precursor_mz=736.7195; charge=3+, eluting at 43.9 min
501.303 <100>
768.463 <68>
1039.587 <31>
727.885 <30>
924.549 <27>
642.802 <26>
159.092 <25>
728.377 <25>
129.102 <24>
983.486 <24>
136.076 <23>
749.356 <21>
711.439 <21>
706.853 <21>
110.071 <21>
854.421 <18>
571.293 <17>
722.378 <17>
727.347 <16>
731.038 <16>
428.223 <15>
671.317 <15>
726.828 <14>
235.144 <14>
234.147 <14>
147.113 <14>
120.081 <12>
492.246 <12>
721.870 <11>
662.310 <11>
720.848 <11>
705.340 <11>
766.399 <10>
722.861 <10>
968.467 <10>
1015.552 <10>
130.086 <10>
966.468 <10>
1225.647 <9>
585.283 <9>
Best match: KRTPQEDQWDGVGPIPGLSK (firm)
Modifications: none | Precursor mass error: +1.4 ppm | Explained intensity: 66% | Backbone bonds with an ion: 10 of 19 | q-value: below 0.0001 | Neutral mass: 2207.137 Da | Order taken from the database: K1-D7, P14-I15, P16-L18
Annotation:
129.102  y1-H2O
130.086  y1-NH3
147.113  y1
159.092  Imm-W
234.147  y2
428.223  b7 2+
492.246  b8 2+
501.303  y5
585.283  b9 2+
642.802  b10 2+
662.310  b11-H2O 2+
671.317  b11 2+
711.439  y7
720.848  b12 2+
731.038  prec-NH3 3+
749.356  b13 2+
768.463  y8
854.421  b15 2+
924.549  y10
966.468  b8-NH3
983.486  b8
1039.587  y11
1225.647  y12

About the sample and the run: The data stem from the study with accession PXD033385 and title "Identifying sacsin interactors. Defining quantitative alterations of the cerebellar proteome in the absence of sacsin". The study's record names Homo sapiens and Mus musculus. Recorded for this sample: strain: C57BL/6; material: cerebellum; genotype: Sacs knockout; extract: whole tissue lysate (8 M urea); method: Orbitrap Exploris 480. Digestion of the proteins employed trypsin. Fragmentation = HCD.